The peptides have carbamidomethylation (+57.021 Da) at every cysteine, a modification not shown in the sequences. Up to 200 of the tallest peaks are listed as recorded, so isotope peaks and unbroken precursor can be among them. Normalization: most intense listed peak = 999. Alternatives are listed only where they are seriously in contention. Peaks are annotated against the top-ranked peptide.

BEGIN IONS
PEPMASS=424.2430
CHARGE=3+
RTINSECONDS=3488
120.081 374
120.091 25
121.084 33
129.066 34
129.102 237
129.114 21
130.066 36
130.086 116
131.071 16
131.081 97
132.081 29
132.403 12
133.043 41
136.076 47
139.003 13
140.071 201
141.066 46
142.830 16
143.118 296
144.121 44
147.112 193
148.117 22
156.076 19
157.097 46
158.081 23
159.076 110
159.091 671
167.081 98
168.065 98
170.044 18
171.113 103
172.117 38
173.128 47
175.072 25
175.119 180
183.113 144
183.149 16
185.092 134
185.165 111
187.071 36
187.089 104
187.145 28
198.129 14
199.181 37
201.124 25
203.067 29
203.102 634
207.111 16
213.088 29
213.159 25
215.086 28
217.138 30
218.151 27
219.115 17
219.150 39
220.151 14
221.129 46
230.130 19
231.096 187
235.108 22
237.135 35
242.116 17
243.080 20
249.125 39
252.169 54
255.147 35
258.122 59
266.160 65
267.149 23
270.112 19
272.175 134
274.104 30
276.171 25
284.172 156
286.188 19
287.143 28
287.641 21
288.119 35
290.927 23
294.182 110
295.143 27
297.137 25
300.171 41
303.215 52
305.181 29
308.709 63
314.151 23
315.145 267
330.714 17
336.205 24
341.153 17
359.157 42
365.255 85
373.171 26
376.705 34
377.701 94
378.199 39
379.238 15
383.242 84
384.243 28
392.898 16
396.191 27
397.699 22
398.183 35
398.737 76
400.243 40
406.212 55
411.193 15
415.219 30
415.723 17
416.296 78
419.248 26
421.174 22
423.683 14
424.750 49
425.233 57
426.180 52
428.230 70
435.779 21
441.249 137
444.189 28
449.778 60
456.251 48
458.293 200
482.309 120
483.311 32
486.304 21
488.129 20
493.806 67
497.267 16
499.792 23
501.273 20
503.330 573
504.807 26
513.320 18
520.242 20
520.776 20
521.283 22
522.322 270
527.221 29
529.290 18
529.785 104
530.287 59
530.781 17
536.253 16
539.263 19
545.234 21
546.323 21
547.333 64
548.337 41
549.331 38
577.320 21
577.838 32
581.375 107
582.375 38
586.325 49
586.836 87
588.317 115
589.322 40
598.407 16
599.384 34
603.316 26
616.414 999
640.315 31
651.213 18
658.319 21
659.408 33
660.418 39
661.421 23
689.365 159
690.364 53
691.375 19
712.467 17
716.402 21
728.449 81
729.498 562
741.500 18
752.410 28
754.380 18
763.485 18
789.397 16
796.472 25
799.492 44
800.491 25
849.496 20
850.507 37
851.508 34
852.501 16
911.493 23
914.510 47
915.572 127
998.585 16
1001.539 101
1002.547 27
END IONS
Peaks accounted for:
147.112,y1 +K
284.172,y2 +H
383.242,y3 +V
482.309,y4 +V
581.375,y5 +V
728.449,y6 +F
799.492,y7 +A
400.243,y7 2+
914.510,y8 +D
1001.539,y9 +S
501.273,y9 2+
586.325,y11 2+ +GL
157.097,b2 +VG
130.086,y1-NH3
266.160,y2-H2O
267.149,y2-NH3
577.320,y11-H2O 2+
252.169,b3-H2O
129.102,a2
120.081,immonium F
121.084,immonium F 13C
148.117,y1 13C
384.243,y3 13C
483.311,y4 13C
582.375,y5 13C
800.491,y7 13C
1002.547,y9 13C
Suggested sequence: VGLSDAFVVVHK
Conf.: 99%
Alternatives: nothing close
Molecular formula: C59H95N15O16
Calculated mass: 1269.7081 Da
Mass error: -0.7 ppm
Explained intensity: 16%
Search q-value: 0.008
Neutral mass: 1269.707 Da
Order taken from the database: none
Probable second peptide in the scan: VLFDHLQLSAK (3+, m/z 424.24): b2 213.159, y2 218.151, y3 305.181, y5 546.323, y6 659.408, y7 796.472, y8 911.493

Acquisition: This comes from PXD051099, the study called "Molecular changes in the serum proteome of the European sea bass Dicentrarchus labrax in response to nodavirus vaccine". The sample material stems from Dicentrarchus labrax. Sample conditions: material: blood serum. Protein digestion was performed with trypsin. Measurements were performed with Orbitrap Exploris 480 as the instrument.